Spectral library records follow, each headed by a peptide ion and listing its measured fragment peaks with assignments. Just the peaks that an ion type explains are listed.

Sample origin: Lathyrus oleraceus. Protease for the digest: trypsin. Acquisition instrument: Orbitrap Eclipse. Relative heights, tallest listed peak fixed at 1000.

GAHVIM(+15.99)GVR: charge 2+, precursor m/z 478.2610
86.096;119 imm. L/I
101.071;41 a2
110.071;873 imm. H
158.092;51 y1-NH3
175.119;218 y1
209.103;57 internal AH
209.139;252 internal HV-CO
237.135;188 internal HV
238.130;59 a3
248.114;344 b3-H2O
266.125;958 b3
314.182;30 y3-NH3
331.211;106 y3
337.199;149 a4
350.220;29 internal HVI
365.194;276 b4
382.233;500 y7-CH4SO^2+
414.236;665 y7^2+
417.753;28 y8-CH4SO^2+
446.259;334 precursor-CH4SO^2+
449.749;54 y8^2+
527.330;1000 y5-CH4SO
591.329;550 y5
626.398;883 y6-CH4SO
690.397;464 y6
763.453;62 y7-CH4SO
Conf.: near certain, 99%

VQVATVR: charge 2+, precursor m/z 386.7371
72.081;685 imm. V
84.044;349 imm. Q-NH3
101.071;56 imm. Q
158.092;165 y1-NH3
175.119;810 y1
200.139;85 a2
211.108;200 b2-NH3
228.134;251 b2
257.161;84 y2-NH3
274.187;55 y2
328.198;264 y6-H2O^2+
337.202;191 y6^2+
358.209;67 y3-NH3
375.235;115 y3
429.246;54 y4-NH3
446.272;477 y4
545.340;1000 y5
656.372;192 y6-NH3
673.396;266 y6
Conf.: near certain, 99%

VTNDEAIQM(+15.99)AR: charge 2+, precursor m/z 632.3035
173.128;711 a2
175.119;198 y1
183.113;106 b2-H2O
201.123;441 b2
246.156;197 y2
297.156;115 b3-H2O
316.114;96 internal DEA
329.193;80 y3-CH4SO
331.125;293 internal TND
359.121;222 internal NDE
393.192;322 y3
430.198;103 b4
457.252;285 y4-CH4SO
460.167;109 internal TNDE
504.227;83 y4-NH3
521.251;1000 y4
570.337;332 y5-CH4SO
634.333;713 y5
641.374;424 y6-CH4SO
705.372;715 y6
770.415;228 y7-CH4SO
834.415;308 y7
885.441;171 y8-CH4SO
949.441;232 y8
999.484;187 y9-CH4SO
1063.483;177 y9
Conf.: near certain, 99%

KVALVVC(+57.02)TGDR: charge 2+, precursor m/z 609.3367
101.106;19 a1
157.133;17 internal AL-CO
175.118;116 y1
185.128;14 internal AL
200.175;41 a2
210.159;45 b2-H2O
211.143;26 b2-NH3
228.170;72 b2
271.212;19 a3
281.196;29 b3-H2O
282.180;27 b3-NH3
284.196;42 internal VAL
299.207;54 b3
347.167;23 y3
383.266;25 internal VALV
384.296;66 a4
395.265;20 b4-NH3
412.291;54 b4
448.214;35 y4
483.365;68 a5
511.360;72 b5
591.222;33 y5-NH3
600.326;21 precursor-H2O^2+
707.313;481 y6
806.382;450 y7
919.466;297 y8
973.469;17 y9-NH3
990.503;1000 y9
1043.555;14 b10
1089.571;290 y10
Conf.: near certain, 99%

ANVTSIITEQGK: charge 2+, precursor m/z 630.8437
129.102;50 y1-H2O
147.113;38 y1
158.092;55 a2
169.061;289 b2-NH3
173.128;49 internal VT-CO
186.087;815 b2
186.124;68 y2-H2O
201.123;99 internal VT
204.134;79 y2
257.161;39 a3
285.156;193 b3
314.182;59 y3-H2O
315.167;113 y3-NH3
332.193;193 y3
359.156;54 internal TEQ
368.193;60 b4-H2O
369.178;113 b4-NH3
386.204;115 b4
415.255;42 internal TSII
443.226;63 y4-H2O
455.225;66 b5-H2O
461.236;147 y4
472.241;43 internal ITEQ
562.284;480 y5
568.309;59 b6-H2O
569.290;34 b6-NH3
586.321;32 b6
675.367;647 y6
788.451;303 y7
857.471;40 y8-H2O
875.482;751 y8
958.517;51 y9-H2O
976.529;1000 y9
1075.598;213 y10
Conf.: near certain, 99%